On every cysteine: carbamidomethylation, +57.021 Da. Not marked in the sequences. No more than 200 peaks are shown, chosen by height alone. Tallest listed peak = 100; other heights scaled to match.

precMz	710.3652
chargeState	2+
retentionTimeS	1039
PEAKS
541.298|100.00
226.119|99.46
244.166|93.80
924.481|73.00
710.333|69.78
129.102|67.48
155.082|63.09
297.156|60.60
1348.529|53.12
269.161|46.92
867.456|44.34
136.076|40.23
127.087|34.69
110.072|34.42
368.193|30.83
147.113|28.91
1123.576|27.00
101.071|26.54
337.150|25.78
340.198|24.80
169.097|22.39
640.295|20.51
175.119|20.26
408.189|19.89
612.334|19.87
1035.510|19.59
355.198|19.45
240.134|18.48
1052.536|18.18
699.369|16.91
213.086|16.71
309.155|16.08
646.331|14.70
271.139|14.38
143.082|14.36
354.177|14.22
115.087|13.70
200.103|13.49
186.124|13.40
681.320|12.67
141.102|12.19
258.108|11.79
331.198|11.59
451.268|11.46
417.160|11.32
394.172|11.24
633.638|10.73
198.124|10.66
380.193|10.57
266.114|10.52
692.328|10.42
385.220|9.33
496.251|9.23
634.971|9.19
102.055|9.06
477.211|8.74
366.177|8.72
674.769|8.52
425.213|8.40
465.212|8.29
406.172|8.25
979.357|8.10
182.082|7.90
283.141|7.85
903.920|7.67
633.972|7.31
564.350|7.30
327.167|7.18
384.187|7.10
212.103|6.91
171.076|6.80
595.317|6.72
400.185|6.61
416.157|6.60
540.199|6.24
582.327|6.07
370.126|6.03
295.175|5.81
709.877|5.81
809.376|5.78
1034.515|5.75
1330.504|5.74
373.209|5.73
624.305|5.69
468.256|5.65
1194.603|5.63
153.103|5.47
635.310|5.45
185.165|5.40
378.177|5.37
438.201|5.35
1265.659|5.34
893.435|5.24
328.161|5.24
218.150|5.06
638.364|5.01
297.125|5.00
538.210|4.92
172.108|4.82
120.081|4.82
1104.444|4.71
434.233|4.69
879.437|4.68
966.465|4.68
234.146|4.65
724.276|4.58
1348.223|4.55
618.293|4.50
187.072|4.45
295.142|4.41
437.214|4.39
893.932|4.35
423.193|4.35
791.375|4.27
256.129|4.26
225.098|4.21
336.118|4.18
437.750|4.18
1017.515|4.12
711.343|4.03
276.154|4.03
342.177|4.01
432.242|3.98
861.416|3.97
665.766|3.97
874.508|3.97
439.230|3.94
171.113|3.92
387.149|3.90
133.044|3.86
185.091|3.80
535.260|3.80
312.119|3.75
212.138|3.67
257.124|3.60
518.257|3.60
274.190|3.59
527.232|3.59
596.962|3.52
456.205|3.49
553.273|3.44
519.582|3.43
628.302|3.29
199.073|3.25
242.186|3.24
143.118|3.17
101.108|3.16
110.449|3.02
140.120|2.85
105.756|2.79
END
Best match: GPAAAQGPASAPAEPK (99%)
PTMs: none
Formula: C61H98N18O21
Matched intensity: 57%
Organism: Canis lupus
Residues the ladder does not order: G1-P2, P8-A9, P12-A13
Peak labels:
101.071 imm. Q
101.108 imm. K
102.055 imm. E
115.087 int(AA-CO)
127.087 a2+
129.102 y1-H2O+
141.102 int(PA-CO)
143.082 int(AA)
147.113 y1+
155.082 b2+
169.097 int(PA)
172.108 int(AQ-CO)
198.124 a3+
200.103 int(AQ)
226.119 b3+
240.134 int(PAA)
244.166 y2+
256.129 int(PAS)
257.124 int(AQG)
269.161 a4+
271.139 int(AAQ)
283.141 int(QGP)
297.156 b4+
327.167 int(PASA)
328.161 int(AAQG)
340.198 a5+
342.177 int(AAAQ)
354.177 int(AQGP)
355.198 y3-H2O+
368.193 b5+
373.209 y3+
434.233 y9++
439.230 int(PAAAQ)
468.256 a6+
496.251 b6+
518.257 y11-NH3++
535.260 b7-H2O+
541.298 y5+
553.273 b7+
612.334 y6+
699.369 y7+
791.375 b10-NH3+
861.416 b11-H2O+
867.456 y9+
879.437 b11+
924.481 y10+
1035.510 y11-NH3+
1052.536 y11+
1123.576 y12+
1194.603 y13+
1265.659 y14+

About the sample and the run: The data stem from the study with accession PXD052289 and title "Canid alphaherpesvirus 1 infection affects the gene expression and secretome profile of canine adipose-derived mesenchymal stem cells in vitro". The biological source of the sample is Canis lupus familiaris. Recorded for this sample: material: secretome (conditioned medium) of adipose-derived mesenchymal stem cells; medium: DMEM low glucose. Proteolytic enzyme: trypsin. The instrument used was Q Exactive Plus.